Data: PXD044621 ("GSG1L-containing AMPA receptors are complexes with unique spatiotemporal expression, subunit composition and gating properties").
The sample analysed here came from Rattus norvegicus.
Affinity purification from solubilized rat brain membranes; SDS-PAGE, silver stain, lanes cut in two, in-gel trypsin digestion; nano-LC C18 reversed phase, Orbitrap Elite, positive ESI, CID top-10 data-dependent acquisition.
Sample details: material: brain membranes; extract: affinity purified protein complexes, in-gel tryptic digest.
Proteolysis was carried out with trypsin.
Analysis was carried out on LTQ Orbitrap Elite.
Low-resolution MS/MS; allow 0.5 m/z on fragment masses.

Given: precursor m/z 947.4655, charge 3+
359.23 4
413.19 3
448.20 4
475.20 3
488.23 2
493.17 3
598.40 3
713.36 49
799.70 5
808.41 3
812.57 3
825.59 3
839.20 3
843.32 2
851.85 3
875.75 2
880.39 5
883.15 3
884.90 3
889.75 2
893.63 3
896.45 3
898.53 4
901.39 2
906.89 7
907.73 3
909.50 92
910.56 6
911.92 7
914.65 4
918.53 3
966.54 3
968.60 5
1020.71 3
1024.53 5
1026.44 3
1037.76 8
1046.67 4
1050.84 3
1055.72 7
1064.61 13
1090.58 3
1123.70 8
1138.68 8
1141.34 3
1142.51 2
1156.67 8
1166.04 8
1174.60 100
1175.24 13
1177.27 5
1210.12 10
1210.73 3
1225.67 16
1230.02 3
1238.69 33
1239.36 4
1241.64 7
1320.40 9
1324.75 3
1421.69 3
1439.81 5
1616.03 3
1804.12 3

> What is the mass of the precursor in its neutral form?
Neutral mass: 2839.375 Da; formula: (m/z − 1.00728) × 3.

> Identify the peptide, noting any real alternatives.
- NSYGAPAEDIKQNQVSTQPVPQEPSR (99%)

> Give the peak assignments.
359.23 = y3 +PSR | 488.23 = y4 +E | 713.36 = y6 +PQ | 812.57 = y7 +V | 909.50 = y8 +P | 1037.76 = y9 +Q | 1138.68 = y10 +T | 1225.67 = y11 +S | 1324.75 = y12 +V | 911.92 = y16^2 | 968.60 = y17^2 +I | 1090.58 = y19^2 +ED | 1174.60 = y21^2 +PA | 1210.12 = y22^2 +A | 1238.69 = y23^2 +G | 1320.40 = y24^2 +Y | 493.17 = b5 | 808.41 = b15^2 | 851.85 = b16^2 +S | 966.54 = b18^2 +TQ | 1064.61 = b20^2 +PV | 1177.27 = b22^2 +PQ | 1241.64 = b23^2 +E | 598.40 = y5-H2O | 475.20 = b5-H2O | 910.56 = y8+i

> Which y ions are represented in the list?
y3, y4, y6, y7, y8, y9, y10, y11, y12, y16, y17, y19, y21, y22, y23 and y24.